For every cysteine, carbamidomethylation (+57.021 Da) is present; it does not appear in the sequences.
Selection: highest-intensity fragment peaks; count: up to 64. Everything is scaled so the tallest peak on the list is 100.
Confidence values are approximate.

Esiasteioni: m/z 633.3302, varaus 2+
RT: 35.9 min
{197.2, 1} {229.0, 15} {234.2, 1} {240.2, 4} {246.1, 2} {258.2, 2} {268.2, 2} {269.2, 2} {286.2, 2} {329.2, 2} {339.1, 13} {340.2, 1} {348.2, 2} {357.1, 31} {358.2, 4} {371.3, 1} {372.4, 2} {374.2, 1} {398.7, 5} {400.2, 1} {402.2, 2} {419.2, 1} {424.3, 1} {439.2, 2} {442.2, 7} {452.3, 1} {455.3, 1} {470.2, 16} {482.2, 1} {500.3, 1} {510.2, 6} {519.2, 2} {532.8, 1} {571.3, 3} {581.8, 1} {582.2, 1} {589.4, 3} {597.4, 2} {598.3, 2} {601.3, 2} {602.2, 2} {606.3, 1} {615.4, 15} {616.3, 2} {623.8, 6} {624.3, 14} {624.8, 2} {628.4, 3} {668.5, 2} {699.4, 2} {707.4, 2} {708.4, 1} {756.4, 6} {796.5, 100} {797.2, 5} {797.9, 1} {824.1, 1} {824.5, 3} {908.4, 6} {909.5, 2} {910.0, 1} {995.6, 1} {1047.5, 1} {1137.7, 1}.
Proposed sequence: [+27.9949]-AEQIPAGGRPGGK (confidence 0.80)
Ions assigned: b2 229.0, b3-H2O 339.1, b3 357.1, y4 358.2, y9^2+ 398.7, a4 442.2, b4 470.2, y11^2+ 519.2, y6 571.3, p-H2O^2+ 624.3, y7 628.4, y8 699.4, y9 796.5, b9 908.4

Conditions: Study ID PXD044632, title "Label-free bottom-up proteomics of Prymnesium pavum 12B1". The biological source of the sample is Prymnesium parvum. Sample conditions: strain: 12B1; material: lyophilized cell pellet; extract: tryptic peptides (urea/SDS lysate). The sample was digested using trypsin. MS/MS on Orbitrap Fusion, fragmentation by CID. The fragment scans are low resolution (about ±0.5 m/z).